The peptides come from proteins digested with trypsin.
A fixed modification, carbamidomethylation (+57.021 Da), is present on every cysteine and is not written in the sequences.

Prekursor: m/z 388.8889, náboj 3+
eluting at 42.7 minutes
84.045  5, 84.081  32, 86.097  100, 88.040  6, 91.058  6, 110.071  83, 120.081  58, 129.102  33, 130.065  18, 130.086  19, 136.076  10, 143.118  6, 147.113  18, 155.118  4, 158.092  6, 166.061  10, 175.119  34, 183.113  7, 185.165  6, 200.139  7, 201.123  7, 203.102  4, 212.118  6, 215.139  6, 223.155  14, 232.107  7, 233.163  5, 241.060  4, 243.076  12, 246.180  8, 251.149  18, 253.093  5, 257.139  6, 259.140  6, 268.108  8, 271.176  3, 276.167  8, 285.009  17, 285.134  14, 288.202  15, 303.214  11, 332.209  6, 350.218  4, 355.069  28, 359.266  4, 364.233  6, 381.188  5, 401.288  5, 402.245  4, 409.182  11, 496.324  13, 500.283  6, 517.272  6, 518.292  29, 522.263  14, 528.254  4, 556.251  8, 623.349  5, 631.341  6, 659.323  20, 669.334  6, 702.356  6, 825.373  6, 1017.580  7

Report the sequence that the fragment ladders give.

For precursor m/z 388.8889 and charge 3+: neutral mass 1163.645 Da.

Beginning at water plus a proton (19.018), read the y ions from the C-terminus:
y1 147.113: +128.095 = K
y2 246.180: +99.067 = V
y3 359.266: +113.086 = L/I
y4 496.324: +137.058 = H
y? 1017.580: +521.256 = an unread stretch
How far from the last y ion to MH+? 147.07 = F

We read the b series from the N-terminus, starting from a proton (1.007):
b2 285.134: +284.127 = perhaps F + H (order unknown)
b? 556.251: +271.117 = perhaps D + R (order unknown)
b? 669.334: +113.083 = L/I

The complement of y 1017.580 lies 137.05 from b 285.134: H

From these steps alone: FH(271.117 Da)LHLVK. L stands for leucine or isoleucine, which have the same mass.

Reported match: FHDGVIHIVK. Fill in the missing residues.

- DGV: calculated 271.117, observed 271.117
Whole peptide: calculated 1163.645 Da, measured 1163.645.

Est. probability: 0.99
Peaks accounted for:
* 84.08 = imm K-NH3
* 86.10 = imm L/I
* 88.04 = imm D
* 110.07 = imm H
* 120.08 = imm F
* 129.10 = y1-H2O
* 130.09 = y1-NH3
* 147.11 = y1
* 223.16 = internal-IH-CO
* 246.18 = y2
* 251.15 = internal-IH
* 253.09 = internal-HD
* 257.14 = a2
* 285.13 = b2
* 350.22 = internal-VIH
* 359.27 = y3
* 364.23 = internal-IHI
* 409.18 = internal-HDGV
* 496.32 = y4
* 528.25 = a5
* 556.25 = b5
* 669.33 = b6
* 1017.58 = y9